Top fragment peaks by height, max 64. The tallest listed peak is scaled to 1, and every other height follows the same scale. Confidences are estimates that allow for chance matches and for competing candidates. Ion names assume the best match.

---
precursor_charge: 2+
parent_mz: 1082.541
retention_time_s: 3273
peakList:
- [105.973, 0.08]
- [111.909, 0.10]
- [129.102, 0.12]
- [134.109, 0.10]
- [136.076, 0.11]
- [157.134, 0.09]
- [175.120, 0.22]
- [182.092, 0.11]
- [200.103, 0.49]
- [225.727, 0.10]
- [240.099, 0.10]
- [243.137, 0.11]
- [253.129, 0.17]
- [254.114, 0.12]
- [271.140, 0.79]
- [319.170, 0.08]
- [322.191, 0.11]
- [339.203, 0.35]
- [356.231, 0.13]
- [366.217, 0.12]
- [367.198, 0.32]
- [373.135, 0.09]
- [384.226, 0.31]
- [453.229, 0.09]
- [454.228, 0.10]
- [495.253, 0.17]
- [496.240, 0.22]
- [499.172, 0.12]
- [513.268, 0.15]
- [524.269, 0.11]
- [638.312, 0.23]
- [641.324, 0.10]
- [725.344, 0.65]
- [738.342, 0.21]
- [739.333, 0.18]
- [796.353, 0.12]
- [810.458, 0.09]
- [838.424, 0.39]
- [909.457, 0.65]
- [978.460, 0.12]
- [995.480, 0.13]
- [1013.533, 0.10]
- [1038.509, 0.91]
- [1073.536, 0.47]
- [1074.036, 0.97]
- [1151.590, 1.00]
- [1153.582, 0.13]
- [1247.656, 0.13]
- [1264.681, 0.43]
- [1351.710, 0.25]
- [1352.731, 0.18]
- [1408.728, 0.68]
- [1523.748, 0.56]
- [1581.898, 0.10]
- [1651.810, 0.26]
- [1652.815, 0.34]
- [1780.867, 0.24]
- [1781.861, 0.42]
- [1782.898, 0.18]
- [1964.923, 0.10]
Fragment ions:
175.120  y1+
322.191  y2+
453.229  y3+
524.269  y4+
638.312  y5+
725.344  y6+
838.424  y7+
909.457  y8+
1038.509  y9+
1151.590  y10+
1264.681  y11+
1351.710  y12+
1408.728  y13+
1523.748  y14+
1651.810  y15+
1780.867  y16+
200.103  b2+
271.140  b3+
384.226  b4+
513.268  b5+
641.324  b6+
1247.656  y11-NH3+
182.092  b2-H2O+
253.129  b3-H2O+
254.114  b3-NH3+
366.217  b4-H2O+
367.198  b4-NH3+
495.253  b5-H2O+
496.240  b5-NH3+
738.342  b7-H2O+
739.333  b7-NH3+
796.353  b8-NH3+
995.480  b10-H2O+
356.231  a4+
1073.536  p-H2O++
1074.036  p-NH3++
243.137  int. IE
373.135  int. EQD
1652.815  y15+ M+1
1781.861  y16+ M+1
Possible sequences:
1. QAAIEQDGSIIEALSNAMFR - firm
Molecular formula: C92H150N26O32S
Monoisotopic mass: 2163.0630 Da
Bond coverage: 18 of 19
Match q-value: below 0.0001
Residues the ladder does not order: Q1-A2

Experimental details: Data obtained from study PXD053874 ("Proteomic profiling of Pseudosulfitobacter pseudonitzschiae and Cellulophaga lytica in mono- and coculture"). The study's record names Cellulophaga lytica and Pseudosulfitobacter pseudonitzschiae. Sample details: material: cells from agar colonies; medium: RMAR agar (1.2% agar). The peptides come from proteins digested with trypsin. The measurements used Orbitrap Exploris 480 as the mass spectrometer and HCD for fragmentation.